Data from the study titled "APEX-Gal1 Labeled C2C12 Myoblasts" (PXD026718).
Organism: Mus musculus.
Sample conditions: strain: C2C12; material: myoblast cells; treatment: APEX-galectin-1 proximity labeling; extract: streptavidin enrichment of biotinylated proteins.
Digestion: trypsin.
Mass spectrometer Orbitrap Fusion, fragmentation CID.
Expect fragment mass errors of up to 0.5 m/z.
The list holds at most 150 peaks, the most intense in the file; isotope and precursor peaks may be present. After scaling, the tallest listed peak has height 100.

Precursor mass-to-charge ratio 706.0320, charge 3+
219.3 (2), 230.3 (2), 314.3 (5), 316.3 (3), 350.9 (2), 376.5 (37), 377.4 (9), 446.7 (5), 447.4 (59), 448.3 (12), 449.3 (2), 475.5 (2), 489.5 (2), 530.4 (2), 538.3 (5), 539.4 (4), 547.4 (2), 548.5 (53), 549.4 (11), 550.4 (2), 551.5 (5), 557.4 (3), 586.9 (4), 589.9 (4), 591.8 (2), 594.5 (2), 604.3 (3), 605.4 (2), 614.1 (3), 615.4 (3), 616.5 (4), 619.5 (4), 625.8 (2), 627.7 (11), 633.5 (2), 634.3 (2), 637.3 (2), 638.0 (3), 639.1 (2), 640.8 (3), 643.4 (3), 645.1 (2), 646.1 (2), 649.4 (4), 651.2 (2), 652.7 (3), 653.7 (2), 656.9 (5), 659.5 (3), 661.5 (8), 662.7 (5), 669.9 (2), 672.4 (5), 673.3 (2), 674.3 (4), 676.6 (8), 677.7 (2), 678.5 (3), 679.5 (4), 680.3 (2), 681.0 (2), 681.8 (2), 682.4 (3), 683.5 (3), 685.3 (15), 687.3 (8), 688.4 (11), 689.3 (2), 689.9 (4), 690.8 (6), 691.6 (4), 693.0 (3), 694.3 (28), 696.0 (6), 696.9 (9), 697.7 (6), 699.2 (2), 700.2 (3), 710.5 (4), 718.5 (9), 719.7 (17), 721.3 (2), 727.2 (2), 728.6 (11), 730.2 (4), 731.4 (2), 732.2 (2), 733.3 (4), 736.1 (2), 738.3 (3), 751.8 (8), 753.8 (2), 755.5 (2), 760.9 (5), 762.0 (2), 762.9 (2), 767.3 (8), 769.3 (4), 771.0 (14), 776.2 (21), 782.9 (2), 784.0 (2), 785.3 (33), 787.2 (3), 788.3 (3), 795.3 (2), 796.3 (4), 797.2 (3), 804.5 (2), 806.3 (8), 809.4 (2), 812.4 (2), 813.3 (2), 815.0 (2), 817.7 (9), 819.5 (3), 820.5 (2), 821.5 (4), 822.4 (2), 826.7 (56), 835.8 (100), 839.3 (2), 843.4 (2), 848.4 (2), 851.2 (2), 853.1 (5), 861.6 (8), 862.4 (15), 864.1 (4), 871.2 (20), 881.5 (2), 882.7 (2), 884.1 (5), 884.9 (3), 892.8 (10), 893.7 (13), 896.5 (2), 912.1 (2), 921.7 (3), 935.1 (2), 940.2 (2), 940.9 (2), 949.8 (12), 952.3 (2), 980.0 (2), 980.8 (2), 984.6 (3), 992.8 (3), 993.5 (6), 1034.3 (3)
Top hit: MSLDPADLTHDTTGLTAK(tmt) [0.99]
Formula: C87[13C]4H151N22[15N]O32S
Monoisotopic mass: 2115.0721 Da
Matched intensity: 51%
Protein: Neudesin (Nenf, Q9CQ45)
Location: 102-119
Measured neutral mass: 2115.074 Da
What each peak is: 376.5 is y1, 447.4 is y2, 548.5 is y3, 661.5 is y4, 718.5 is y5, 694.3 is y11^2, 949.8 is y16^2, 615.4 is b6, 843.4 is b8, 728.6 is b14^2, 785.3 is b15^2, 871.2 is b17^2, 719.7 is b14-H2O^2, 776.2 is b15-H2O^2, 826.7 is b16-H2O^2 or y14-H2O^2, 835.8 is y14^2 or b16^2, 377.4 is y1+i, 448.3 is y2+i, 549.4 is y3+i